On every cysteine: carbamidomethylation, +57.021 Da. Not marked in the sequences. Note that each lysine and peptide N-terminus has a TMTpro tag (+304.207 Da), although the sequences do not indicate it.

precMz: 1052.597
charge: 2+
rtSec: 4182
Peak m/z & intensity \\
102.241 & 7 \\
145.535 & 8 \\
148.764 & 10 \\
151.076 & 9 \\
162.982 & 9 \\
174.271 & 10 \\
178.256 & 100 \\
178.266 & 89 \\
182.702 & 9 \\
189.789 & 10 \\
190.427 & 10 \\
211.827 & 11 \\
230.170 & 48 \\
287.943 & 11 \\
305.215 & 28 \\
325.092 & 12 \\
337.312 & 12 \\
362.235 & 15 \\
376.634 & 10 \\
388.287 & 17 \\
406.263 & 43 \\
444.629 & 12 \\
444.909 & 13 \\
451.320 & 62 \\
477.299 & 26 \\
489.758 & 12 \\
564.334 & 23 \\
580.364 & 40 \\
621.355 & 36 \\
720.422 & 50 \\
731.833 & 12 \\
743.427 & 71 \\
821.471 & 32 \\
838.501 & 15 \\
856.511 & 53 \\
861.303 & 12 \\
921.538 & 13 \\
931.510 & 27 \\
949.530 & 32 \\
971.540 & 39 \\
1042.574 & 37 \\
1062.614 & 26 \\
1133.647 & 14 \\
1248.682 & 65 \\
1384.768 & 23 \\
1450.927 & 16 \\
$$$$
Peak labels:
451.320 y1
580.364 y2
743.427 y3
856.511 y4
971.540 y5
1042.574 y6
1384.768 y9
406.263 b1
477.299 b2
564.334 b3
621.355 b4
720.422 b5
821.471 b6
949.530 b7
1062.614 b8
1133.647 b9
1248.682 b10
838.501 y4-H2O
931.510 b7-H2O
921.538 a7
305.215 cleaved tag
Putative peptide: TASGVTQLADIYEK
Assignment confidence: very strong, 99%
Chemical formula: C81[13C]14H156N18[15N]4O30; Calculated mass: 2103.1709 Da; Bond coverage: 13 of 13; Residues the ladder does not order: none

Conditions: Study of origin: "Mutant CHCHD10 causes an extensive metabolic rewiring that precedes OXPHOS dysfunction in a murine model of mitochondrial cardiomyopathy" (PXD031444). The material is from Mus musculus. Experimental condition: material: heart. Digestion protease: trypsin. Precursors were fragmented using HCD; instrument: Orbitrap Fusion Lumos.